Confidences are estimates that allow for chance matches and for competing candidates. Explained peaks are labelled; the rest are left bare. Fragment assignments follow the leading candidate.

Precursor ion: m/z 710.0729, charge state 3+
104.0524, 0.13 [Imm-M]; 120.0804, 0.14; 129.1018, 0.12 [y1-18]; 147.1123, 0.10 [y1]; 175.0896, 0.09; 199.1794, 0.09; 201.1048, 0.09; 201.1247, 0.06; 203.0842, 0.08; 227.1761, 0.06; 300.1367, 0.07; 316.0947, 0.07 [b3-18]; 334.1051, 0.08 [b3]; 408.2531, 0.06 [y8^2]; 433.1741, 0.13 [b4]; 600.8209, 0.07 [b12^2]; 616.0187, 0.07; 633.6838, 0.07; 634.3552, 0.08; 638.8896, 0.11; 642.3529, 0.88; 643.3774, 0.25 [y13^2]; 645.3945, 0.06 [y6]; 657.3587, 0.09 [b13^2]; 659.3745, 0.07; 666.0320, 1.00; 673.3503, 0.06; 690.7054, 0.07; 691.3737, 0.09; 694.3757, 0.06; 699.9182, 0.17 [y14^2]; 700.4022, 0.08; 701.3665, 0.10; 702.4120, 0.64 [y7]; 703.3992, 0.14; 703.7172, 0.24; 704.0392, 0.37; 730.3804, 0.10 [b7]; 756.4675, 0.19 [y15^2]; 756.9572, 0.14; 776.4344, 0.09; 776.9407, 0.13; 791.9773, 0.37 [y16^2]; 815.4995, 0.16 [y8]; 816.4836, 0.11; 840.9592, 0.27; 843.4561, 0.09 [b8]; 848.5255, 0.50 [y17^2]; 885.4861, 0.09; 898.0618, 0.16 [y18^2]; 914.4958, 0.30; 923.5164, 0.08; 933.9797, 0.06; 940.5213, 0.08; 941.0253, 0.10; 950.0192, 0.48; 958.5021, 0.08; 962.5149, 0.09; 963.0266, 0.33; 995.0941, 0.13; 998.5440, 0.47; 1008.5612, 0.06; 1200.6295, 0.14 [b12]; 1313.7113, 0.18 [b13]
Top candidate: DSMVLAILGKGDLIGANLSIK - 99%
Molecular formula: C94H166N24O29S | Mass error: -0.2 ppm | Share of listed intensity explained: 35% | Bond coverage: 11 of 20 | Neutral mass: 2127.197 Da | Order not shown by the fragments: D1-M3, G9-D12, A16-I20

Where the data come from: Recorded for this sample: run type: standard. Fragmentation used: HCD. Origin: chemical peptide synthesis.